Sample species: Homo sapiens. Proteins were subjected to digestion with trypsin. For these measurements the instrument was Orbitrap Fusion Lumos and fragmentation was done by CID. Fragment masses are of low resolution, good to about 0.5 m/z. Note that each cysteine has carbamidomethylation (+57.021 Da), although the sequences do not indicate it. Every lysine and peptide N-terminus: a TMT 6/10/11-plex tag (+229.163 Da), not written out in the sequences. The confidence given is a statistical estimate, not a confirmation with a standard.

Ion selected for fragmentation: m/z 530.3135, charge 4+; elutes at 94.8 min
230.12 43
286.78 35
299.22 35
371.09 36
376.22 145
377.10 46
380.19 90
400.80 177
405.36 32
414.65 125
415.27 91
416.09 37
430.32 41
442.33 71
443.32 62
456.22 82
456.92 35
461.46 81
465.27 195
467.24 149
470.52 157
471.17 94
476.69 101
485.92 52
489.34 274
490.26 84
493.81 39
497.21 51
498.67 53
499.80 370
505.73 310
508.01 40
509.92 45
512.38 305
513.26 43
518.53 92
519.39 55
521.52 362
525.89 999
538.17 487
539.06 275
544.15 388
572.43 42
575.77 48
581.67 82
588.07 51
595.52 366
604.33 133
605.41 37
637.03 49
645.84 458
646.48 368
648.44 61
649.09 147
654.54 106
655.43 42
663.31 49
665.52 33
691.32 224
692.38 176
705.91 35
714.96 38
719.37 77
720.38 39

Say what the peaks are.
y1 +K	376.22
y2 +I	489.34
y3 +D	604.33
y4 +D	719.37
y6++ +IK	595.52
y7++ +T	645.84
y8+++ +H	476.69
b4	691.32
b5++ +H	414.65
b6++ +T	465.27
b7++ +I	521.52
b9+++ +KD	505.73
b6-H2O++	456.22
b10+++ or b3	544.15
y1 13C	377.10
y2 13C	490.26
y3 13C	605.41
y4 13C	720.38

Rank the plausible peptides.
WAGFHTIKDDIK, high

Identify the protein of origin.
SURP and G-patch domain-containing protein 2 (SUGP2, Q8IX01), residues 335 to 346.

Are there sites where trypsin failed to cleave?
The number of missed sites is 1: after K8.

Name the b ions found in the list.
b4, b5, b6, b7 and b9.

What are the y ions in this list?
y1, y2, y3, y4, y6, y7 and y8.